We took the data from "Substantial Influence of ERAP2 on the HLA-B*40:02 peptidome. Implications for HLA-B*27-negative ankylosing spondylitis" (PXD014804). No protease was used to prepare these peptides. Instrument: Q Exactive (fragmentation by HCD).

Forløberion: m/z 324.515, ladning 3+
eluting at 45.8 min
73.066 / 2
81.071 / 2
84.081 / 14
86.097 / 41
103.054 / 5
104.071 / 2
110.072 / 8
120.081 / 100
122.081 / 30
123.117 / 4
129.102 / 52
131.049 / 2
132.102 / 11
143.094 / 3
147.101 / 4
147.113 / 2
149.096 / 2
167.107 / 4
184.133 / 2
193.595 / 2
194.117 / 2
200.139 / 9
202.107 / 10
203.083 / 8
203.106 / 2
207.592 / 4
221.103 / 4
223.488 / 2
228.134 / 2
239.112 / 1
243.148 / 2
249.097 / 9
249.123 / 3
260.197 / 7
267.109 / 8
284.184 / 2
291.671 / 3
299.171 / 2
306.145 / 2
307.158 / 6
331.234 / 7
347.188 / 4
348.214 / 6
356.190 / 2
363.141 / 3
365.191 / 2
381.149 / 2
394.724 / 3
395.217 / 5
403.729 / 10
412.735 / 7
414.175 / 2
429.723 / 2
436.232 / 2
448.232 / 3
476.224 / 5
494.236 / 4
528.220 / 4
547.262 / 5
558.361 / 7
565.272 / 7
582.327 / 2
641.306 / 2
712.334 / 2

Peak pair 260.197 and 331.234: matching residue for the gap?
The spacing comes out at 71.037. That corresponds to alanine (A), residue mass 71.037.

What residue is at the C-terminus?
Leucine or isoleucine, written L/I.

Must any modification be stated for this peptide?
No modification to report.

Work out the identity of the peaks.
m/z 84.08: imm. K-NH3
m/z 86.10: imm. L/I
m/z 110.07: imm. H
m/z 120.08: imm. F
m/z 132.10: y1
m/z 200.14: int. AK
m/z 207.59: b3++
m/z 228.13: int. GGL
m/z 239.11: int. EH-CO
m/z 249.10: int. EH-H2O
m/z 249.12: a2
m/z 260.20: y2
m/z 267.11: int. EH
m/z 299.17: int. GGLA
m/z 331.23: y3
m/z 348.21: y7++
m/z 365.19: int. HGGL
m/z 381.15: int. EHGG
m/z 403.73: y8-H2O++
m/z 412.74: y8++
m/z 414.18: b3
m/z 528.22: b5
m/z 558.36: y6
m/z 641.31: b6
m/z 712.33: b7

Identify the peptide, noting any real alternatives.
FEHGGLAKL (0.99)

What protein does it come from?
Protein bicaudal D homolog 2 (BICD2, Q8TD16), residues 303 to 311.

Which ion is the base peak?
m/z: 120.081 | Ion: imm. F | Description: the immonium ion of phenylalanine